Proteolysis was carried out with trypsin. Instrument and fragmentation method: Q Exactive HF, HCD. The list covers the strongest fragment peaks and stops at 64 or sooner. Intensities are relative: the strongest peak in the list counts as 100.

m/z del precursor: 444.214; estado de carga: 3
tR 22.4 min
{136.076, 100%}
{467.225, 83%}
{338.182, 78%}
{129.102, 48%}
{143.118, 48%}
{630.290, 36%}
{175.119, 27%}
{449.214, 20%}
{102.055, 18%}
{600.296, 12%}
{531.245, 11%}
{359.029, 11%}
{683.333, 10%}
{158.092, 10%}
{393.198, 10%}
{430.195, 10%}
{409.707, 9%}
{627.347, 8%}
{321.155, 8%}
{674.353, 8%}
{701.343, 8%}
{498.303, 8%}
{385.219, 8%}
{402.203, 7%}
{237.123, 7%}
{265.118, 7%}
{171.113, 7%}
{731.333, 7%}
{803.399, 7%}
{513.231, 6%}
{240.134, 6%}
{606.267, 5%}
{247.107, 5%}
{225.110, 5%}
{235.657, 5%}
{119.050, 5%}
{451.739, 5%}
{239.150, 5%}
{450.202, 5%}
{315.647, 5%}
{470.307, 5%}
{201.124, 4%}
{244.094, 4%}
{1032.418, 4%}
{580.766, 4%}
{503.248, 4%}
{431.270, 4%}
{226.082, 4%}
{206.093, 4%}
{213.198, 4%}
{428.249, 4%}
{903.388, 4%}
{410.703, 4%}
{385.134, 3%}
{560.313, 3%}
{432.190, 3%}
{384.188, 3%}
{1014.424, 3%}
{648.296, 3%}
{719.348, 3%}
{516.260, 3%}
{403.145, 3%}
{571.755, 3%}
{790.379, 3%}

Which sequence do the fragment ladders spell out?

Charge 3+ and m/z 444.214 put the neutral mass of the precursor at 1329.620 Da.

The y series is read from the C-terminus and starts from water plus a proton (19.018):
y1 175.119: +156.101 = R
y2 338.182: +163.063 = Y
y3 467.225: +129.043 = E
y4 630.290: +163.065 = Y
y5 731.333: +101.043 = T
y7 903.388: +172.055 = a mass that would fit D + G
y8 1032.418: +129.030 = E
How far from the last y ion to MH+? 298.21 = a gap, not read here

Start at 1.007 (a proton) and follow the b series from the N-terminus:
b2 171.113: +170.106 = a mass that would fit A + V, or G + L/I
b4 428.249: +257.136 = a mass that would fit A + W, or E + K, or R + T
b6 600.296: +172.047 = a mass that would fit D + G
b7 701.343: +101.047 = T

Joining the ladders at b 171.113 and y 1032.418: 128.10 = K

That gives <gap 170.106>KE<gap 172.047>TYEYR; these steps do not settle the rest.

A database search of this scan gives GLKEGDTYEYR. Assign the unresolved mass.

170.106 = GL (calculated 170.106)
172.047 = GD (calculated 172.048)
Its calculated mass is 1329.620 Da, and the precursor gives 1329.620.

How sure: confident, 99%
Annotation:
102.055	imm E
136.076	imm Y
143.118	a2
158.092	y1-NH3
171.113	b2
175.119	y1
225.110	y3-H2O^2
237.123	int. TY-CO
247.107	int. TY-H2O
265.118	int. TY
315.647	y4^2
321.155	y2-NH3
338.182	y2
403.145	int. EGDT
428.249	b4
430.195	int. KEGD
449.214	y3-H2O
450.202	y3-NH3
467.225	y3
571.755	y9-H2O^2
580.766	y9^2
600.296	b6
630.290	y4
683.333	b7-H2O
701.343	b7
731.333	y5
903.388	y7
1014.424	y8-H2O
1032.418	y8